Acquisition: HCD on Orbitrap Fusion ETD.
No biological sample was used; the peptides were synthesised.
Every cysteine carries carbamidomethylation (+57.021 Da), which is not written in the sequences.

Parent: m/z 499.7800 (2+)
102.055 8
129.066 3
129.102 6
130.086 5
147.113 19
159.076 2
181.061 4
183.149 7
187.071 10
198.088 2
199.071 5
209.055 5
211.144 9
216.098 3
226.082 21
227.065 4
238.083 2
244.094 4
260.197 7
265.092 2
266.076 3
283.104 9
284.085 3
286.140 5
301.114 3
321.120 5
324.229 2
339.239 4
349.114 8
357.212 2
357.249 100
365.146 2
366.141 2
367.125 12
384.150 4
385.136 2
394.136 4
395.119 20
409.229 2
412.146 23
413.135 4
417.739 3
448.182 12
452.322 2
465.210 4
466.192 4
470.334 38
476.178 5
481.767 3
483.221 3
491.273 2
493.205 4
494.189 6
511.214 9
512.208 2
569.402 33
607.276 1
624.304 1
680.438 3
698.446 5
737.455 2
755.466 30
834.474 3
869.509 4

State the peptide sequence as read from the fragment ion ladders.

The precursor, m/z 499.7800 with charge state 2+, has neutral mass 997.545 Da.

The y ions, taken from the C-terminus, build up from water plus a proton (19.018):
y1 147.113: +128.095 = K
y2 260.197: +113.084 = L/I
y3 357.249: +97.052 = P
y4 470.334: +113.085 = L/I
y5 569.402: +99.068 = V
y6 698.446: +129.044 = E
y7 755.466: +57.020 = G
y8 869.509: +114.043 = N
Going from the last y ion to the whole peptide (MH+): 129.04 = E

In the b series, reading runs from the N-terminus and begins at a proton (1.007):
b2 244.094: +243.087 = a gap, perhaps D + Q, or E + N, or G + W
b3 301.114: +57.020 = G

Peptide match ENGEVLPLK; calc. mass 997.544 Da. Note that the steps do not separate L from I.

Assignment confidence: 0.99
Identified fragments: {"357.249": "y3", "470.334": "y4", "569.402": "y5", "755.466": "y7", "412.146": "b4-H2O", "226.082": "b2-H2O", "147.113": "y1", "187.071": "internal-GE", "211.144": "internal-LP", "283.104": "b3-H2O", "511.214": "b5-H2O", "102.055": "a1", "260.197": "y2", "183.149": "internal-LP-CO", "129.102": "y1-H2O", "698.446": "y6", "286.140": "internal-GEV", "130.086": "y1-NH3", "244.094": "b2", "339.239": "y3-H2O", "869.509": "y8", "227.065": "b2-NH3", "216.098": "a2", "680.438": "y6-H2O", "284.085": "b3-NH3", "301.114": "b3", "512.208": "b5-H2O isotope", "452.322": "y4-H2O", "737.455": "y7-H2O", "159.076": "internal-GE-CO", "324.229": "internal-LPL", "624.304": "b6-H2O"}